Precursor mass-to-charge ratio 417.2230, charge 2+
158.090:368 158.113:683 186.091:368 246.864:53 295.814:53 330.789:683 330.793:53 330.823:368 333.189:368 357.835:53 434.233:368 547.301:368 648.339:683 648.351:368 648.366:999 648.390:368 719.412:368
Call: NATLTGEK
Estimated probability: 99%
Other contenders: n/a
Formula: C34H60N10O14 | Monoisotopic mass: 832.4290 Da | Backbone bonds with an ion: 5 of 7 | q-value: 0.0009 | Measured neutral mass: 832.431 Da
Identified fragments:
| m/z | ion |
|---|---|
| 158.090 | a2 |
| 186.091 | b2 |
| 333.189 | y3 |
| 434.233 | y4 |
| 547.301 | y5 |
| 648.351 | y6 |
| 719.412 | y7 |

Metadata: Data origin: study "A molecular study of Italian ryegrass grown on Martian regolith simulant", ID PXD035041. Sample species: Lolium multiflorum. Sample details: material: root. Enzymatic digestion was performed using trypsin. Spectra were acquired on TripleTOF 6600.